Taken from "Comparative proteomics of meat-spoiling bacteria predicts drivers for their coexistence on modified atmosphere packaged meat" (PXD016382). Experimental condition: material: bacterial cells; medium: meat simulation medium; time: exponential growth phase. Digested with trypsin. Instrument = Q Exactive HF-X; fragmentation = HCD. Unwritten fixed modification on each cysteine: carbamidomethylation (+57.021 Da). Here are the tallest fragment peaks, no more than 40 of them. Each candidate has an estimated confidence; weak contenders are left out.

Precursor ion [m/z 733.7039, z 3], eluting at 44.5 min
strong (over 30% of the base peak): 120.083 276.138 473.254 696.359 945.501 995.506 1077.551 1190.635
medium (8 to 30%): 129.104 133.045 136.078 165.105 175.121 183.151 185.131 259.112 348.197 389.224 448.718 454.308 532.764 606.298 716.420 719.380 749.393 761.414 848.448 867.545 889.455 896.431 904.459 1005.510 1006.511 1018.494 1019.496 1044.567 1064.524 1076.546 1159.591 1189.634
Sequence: SSSKPYVM(+15.99)VCVPSGVTEVEK - probable, 90%
PTMs: oxidation on M8
Elemental formula: C94H155N23O33S2
Calculated mass: 2198.0599 Da
Source protein: Cell shape-determining protein MreB (mreB, A0AAW9JX55)
Organism: Carnobacterium maltaromaticum
Precursor neutral mass: 2198.090 Da
Stretches of unproven order: S1-V7, G14-K20
Ions assigned:
y1-H2O	129.104
imm C(cam)	133.045
imm Y	136.078
int KPY	389.224
b8++	448.718
y9++	473.254
b7	749.393
y7	761.414
y8	848.448
b8	896.431
y9	945.501
b9	995.506
b19-NH3++	1018.494
y10	1044.567